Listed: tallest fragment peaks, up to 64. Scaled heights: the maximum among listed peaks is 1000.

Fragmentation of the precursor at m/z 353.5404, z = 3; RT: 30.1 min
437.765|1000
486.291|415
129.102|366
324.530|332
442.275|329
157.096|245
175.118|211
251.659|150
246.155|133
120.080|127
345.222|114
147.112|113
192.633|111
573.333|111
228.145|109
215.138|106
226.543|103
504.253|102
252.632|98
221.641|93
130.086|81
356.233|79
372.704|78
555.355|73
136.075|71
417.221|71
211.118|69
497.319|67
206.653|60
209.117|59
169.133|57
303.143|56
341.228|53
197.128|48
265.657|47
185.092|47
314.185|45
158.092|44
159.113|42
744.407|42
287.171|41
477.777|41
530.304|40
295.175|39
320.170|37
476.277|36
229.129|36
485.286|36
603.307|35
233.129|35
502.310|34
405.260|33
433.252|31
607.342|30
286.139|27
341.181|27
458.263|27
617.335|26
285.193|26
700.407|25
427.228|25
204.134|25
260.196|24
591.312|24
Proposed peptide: SPYRIPVAR, confident
PTMs: none
Formula: C48H79N15O12
Theoretical neutral mass: 1057.6033 Da
Bond coverage: 8 of 8
Protein: Pyruvate, phosphate dikinase (Ferpe_0884, H9UBV4)
Protein positions: 861-869
Stretches of unproven order: none
Assignments:
175.118  y1
246.155  y2
345.222  y3
442.275  y4
221.641  y4++
555.355  y5
356.233  y6++
437.765  y7++
486.291  y8++
324.530  y8+++
185.092  b2
504.253  b4
252.632  b4++
617.335  b5
158.092  y1-NH3
228.145  y2-H2O
229.129  y2-NH3
477.777  y8-NH3++
157.096  a2
169.133  int. PV-CO
197.128  int. PV
320.170  int. YR
417.221  int. PYR
433.252  int. YRI
530.304  int. PYRI
136.075  imm. Y

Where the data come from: The material is from Fervidobacterium pennivorans DSM 9078. Conditions of this sample: strain: DSM 9078; genome: CP003260. Proteins were digested with trypsin. Note that the instrument was Orbitrap Exploris 480.